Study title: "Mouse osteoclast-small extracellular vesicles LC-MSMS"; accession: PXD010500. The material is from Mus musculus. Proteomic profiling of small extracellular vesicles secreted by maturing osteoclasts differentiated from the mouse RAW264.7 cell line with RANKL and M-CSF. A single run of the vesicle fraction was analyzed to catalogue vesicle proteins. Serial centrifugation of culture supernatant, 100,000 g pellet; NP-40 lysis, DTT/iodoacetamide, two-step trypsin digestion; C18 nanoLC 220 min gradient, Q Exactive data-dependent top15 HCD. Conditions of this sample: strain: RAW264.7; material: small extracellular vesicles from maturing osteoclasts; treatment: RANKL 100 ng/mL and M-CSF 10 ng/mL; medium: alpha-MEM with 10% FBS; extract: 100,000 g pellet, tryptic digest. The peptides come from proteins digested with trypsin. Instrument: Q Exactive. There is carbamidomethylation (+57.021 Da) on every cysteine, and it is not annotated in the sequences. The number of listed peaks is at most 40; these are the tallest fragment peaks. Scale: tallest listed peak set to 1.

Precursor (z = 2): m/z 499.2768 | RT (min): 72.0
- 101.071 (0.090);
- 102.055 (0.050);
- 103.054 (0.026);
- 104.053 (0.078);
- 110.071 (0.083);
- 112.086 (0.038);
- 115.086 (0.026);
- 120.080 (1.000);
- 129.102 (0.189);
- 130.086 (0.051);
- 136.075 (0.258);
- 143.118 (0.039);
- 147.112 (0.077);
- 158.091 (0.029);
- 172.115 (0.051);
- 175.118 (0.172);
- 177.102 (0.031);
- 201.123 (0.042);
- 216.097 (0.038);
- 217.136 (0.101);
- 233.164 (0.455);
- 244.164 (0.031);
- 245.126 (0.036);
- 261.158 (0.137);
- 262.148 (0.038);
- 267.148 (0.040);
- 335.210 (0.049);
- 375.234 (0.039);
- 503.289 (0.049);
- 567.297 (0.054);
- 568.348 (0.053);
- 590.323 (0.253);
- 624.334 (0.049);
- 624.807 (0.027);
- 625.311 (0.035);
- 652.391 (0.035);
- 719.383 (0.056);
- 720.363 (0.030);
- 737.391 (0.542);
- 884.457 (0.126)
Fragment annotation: 101.071 -> immonium Q; 112.086 -> immonium R-17; 120.080 -> immonium F; 158.091 -> y(1)-17; 175.118 -> y(1); 201.123 -> internal-LS; 216.097 -> internal-SQ; 233.164 -> a(2); 245.126 -> y(2)-17; 261.158 -> b(2); 262.148 -> y(2); 375.234 -> y(3); 503.289 -> y(4); 590.323 -> y(5); 720.363 -> y(6)-17; 737.391 -> y(6); 884.457 -> y(7)
Putative peptide: LFFSQLSR
P(correct): 99%
Runners-up: -
Modified residues: none; Precursor mass error: -0.2 ppm; Explained intensity: 68%; Bonds covered: 7 of 7; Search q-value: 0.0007; Source protein: Leukocyte antigen CD37 (Cd37, Q61470); Taxon: Mus musculus